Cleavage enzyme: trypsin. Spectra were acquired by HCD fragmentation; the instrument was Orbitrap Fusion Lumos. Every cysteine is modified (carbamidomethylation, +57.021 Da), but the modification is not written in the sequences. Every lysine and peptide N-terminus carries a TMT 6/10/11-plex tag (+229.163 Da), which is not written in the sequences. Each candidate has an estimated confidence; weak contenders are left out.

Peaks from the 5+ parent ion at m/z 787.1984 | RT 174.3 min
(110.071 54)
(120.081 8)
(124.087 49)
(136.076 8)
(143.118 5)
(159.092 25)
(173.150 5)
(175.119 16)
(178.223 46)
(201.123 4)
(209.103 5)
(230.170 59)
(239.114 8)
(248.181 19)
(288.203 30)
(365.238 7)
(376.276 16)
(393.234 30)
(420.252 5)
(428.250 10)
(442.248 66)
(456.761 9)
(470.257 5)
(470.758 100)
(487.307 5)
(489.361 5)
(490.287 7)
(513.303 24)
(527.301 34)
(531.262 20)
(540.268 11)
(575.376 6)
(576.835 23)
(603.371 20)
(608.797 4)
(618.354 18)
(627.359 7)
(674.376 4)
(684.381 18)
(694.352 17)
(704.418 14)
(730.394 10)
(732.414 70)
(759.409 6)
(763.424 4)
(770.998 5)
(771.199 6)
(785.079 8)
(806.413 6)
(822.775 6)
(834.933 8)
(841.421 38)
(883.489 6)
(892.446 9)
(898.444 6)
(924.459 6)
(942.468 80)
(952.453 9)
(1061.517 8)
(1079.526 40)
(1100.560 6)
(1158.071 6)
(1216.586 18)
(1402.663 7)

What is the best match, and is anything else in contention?
YPIEHGIITNWDDM[Oxidation]EKIWHHTFYNELR
P(correct): 0.99

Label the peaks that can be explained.
110.071 = H immonium, 120.081 = F immonium, 136.076 = Y immonium, 159.092 = W immonium, 175.119 = y1, 230.170 = whole tag, 239.114 = int HT, 288.203 = y2, 365.238 = a1, 393.234 = b1, 487.307 = int EK, 490.287 = b2, 531.262 = y8-H2O++, 540.268 = y8++, 575.376 = a3, 576.835 = b8++, 603.371 = b3, 608.797 = y9++, 618.354 = b9-H2O++, 627.359 = b9++, 684.381 = b10++, 694.352 = y5, 704.418 = a4, 732.414 = b4, 806.413 = b16+++, 834.933 = b12++, 841.421 = y6, 892.446 = b13++, 924.459 = y7-H2O, 942.468 = y7, 1061.517 = y8-H2O, 1079.526 = y8, 1216.586 = y9, 1402.663 = y10

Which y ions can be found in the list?
y1, y2, y5, y6, y7, y8, y9 and y10.